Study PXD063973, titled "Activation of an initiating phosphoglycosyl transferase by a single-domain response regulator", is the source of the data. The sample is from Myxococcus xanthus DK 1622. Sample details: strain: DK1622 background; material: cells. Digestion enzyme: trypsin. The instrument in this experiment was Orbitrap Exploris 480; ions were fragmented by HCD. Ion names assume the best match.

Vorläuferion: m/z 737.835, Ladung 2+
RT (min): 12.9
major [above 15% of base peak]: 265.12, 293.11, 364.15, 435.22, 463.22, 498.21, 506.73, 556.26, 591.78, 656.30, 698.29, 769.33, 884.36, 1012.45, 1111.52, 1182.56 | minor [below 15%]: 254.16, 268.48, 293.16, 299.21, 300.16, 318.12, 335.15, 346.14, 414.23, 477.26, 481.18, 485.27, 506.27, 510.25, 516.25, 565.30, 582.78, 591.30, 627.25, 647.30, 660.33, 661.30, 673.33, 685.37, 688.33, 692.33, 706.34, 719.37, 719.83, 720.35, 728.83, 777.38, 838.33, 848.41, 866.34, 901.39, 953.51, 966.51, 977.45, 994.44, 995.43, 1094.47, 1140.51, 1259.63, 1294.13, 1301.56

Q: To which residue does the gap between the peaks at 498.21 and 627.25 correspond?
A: The peaks are 129.04 apart, matching glutamate (E) with residue mass 129.04.

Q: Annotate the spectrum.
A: y2 +C(+57.02)R = 335.15, y3 +Y = 498.21, y4 +E = 627.25, y5 +A = 698.29, y6 +A = 769.33, y7 +D = 884.36, y8 +K = 1012.45, y8(2+) = 506.73, y9 +V = 1111.52, y9(2+) = 556.26, y10 +A = 1182.56, y10(2+) = 591.78, y11(2+) +E = 656.30, b2 +YE = 293.11, b3 +A = 364.15, b4 +V = 463.22, b6 +KD = 706.34, b7 +A = 777.38, b8 +A = 848.41, b9 +E = 977.45, b10 +Y = 1140.51, y2-NH3 = 318.12, y3-NH3 = 481.18, y7-H2O = 866.34, y8-H2O = 994.44, y8-NH3 = 995.43, y10-H2O(2+) = 582.78, y11-H2O(2+) = 647.30, b3-H2O = 346.14, b6-H2O = 688.33, a2 = 265.12, a4 = 435.22, p-H2O(2+) = 728.83, int AVK = 299.21, int EAV = 300.16, int AVKD = 414.23

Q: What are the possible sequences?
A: YEAVKDAAEYC(+57.02)R (almost certain, 99%)

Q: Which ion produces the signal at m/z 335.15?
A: The peak at m/z 335.15 is assigned to y2, which represents the last 2 residues (CR), charge 1+.

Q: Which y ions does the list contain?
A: y2, y3, y4, y5, y6, y7, y8, y9, y10 and y11.

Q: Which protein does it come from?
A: Pyruvate dehydrogenase E1 component subunit alpha (pdhA, Q1D8Y8), residues 232 to 243.

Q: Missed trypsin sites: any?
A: Yes, 1; the enzyme did not cut after K5.